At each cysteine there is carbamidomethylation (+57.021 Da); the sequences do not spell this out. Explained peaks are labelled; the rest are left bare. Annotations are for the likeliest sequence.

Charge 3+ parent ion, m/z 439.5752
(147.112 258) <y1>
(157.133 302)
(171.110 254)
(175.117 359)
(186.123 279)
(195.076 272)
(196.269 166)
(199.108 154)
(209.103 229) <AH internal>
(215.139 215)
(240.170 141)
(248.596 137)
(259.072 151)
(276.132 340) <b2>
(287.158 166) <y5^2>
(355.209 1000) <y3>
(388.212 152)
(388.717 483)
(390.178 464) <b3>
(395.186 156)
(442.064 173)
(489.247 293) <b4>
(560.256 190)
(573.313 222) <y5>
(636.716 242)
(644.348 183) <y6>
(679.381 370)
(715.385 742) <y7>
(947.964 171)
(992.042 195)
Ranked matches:
1. FQNVIAAFAHAK: 0.99
PTMs: none
Monoisotopic mass: 1315.7037 Da
Matched intensity: 46%
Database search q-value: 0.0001
Observed mass: 1315.704 Da

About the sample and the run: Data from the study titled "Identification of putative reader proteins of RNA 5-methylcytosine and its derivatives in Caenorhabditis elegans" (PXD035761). Sample origin: Caenorhabditis elegans. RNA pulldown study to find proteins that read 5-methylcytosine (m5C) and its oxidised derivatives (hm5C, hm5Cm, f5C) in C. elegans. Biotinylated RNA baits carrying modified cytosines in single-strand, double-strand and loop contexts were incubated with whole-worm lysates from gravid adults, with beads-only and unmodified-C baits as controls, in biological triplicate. Conditions of this sample: material: whole worm lysate, RNA bait pulldown; time: gravid adult; medium: NGM plates with E. coli HB101. Protease used: trypsin. Instrument = Q Exactive. Fragments with a clear isotope pattern were recalculated as singly charged ions.